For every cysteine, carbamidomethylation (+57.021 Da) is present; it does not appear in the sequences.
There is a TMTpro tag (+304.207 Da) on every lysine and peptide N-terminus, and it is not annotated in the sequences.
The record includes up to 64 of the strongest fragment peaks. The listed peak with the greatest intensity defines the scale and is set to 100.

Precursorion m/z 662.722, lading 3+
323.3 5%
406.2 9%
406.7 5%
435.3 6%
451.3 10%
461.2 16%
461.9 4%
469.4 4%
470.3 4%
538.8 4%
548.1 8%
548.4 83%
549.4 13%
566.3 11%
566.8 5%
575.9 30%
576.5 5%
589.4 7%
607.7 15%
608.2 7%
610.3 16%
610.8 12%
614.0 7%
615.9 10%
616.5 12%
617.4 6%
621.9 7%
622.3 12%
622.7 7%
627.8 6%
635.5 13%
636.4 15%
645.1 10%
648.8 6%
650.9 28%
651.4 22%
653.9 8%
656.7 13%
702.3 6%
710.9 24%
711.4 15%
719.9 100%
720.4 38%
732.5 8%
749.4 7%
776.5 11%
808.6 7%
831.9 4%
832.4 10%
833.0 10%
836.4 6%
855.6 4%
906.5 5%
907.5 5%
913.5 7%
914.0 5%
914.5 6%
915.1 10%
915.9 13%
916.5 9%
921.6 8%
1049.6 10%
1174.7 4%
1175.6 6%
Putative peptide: VVSAFLQTSNSPK - 99%
Monoisotopic mass: 1985.1443 Da
Intensity explained: 39%
Measured neutral mass: 1985.144 Da
Residues the ladder does not order: V1-F5
Marked peaks:
451.3,y1
469.4,y6++
548.4,y2
549.4,y2 isotope
575.9,b8++
635.5,y3
656.7,precursor-H2O+++
719.9,b11++
732.5,y4-NH3
749.4,y4
808.6,b5
836.4,y5
921.6,b6
1049.6,b7

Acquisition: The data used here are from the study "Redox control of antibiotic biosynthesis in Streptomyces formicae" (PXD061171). Sampled organism(s): Streptomyces formicae. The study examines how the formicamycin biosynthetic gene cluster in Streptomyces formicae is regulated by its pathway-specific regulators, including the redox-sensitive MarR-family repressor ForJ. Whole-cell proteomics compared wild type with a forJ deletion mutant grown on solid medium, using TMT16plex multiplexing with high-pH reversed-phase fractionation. Sample conditions: material: whole-cell biomass; medium: SFM agar; time: 5 days growth. Enzyme used for proteolysis: trypsin. Tandem mass spectra were obtained on Orbitrap Eclipse by means of CID fragmentation. Expect fragment mass errors of up to 0.5 m/z.